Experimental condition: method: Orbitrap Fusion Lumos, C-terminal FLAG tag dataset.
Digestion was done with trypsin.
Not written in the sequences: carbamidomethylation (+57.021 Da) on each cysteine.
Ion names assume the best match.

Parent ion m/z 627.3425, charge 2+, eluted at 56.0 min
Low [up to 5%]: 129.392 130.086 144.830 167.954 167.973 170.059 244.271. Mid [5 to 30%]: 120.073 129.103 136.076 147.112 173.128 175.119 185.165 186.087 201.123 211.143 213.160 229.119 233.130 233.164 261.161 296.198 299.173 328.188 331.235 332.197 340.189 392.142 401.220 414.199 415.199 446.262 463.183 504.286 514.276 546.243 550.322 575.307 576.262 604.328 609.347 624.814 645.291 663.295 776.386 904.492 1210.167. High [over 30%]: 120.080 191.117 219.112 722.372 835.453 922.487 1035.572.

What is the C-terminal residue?
Lysine, written K.

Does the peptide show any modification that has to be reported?
No, none.

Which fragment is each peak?
147.112 = y1 +K, 331.235 = y3 +AI, 446.262 = y4 +D, 575.307 = y5 +E, 722.372 = y6 +F, 835.453 = y7 +I, 922.487 = y8 +S, 1035.572 = y9 +L, 219.112 = b2 +AF, 332.197 = b3 +L, 129.103 = y1-H2O, 130.086 = y1-NH3, 401.220 = b4-H2O, 191.117 = a2, 173.128 = internal LS-CO, 201.123 = internal LS, 233.164 = internal FL-CO, 261.161 = internal FL, 463.183 = internal FEDA, 120.080 = Imm-F

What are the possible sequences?
AFLSIFEDAIK
Estimated confidence: confident, 99%

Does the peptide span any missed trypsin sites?
Missed sites: 0.

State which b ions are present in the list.
b2 and b3.

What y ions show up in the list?
y1, y3, y4, y5, y6, y7, y8 and y9.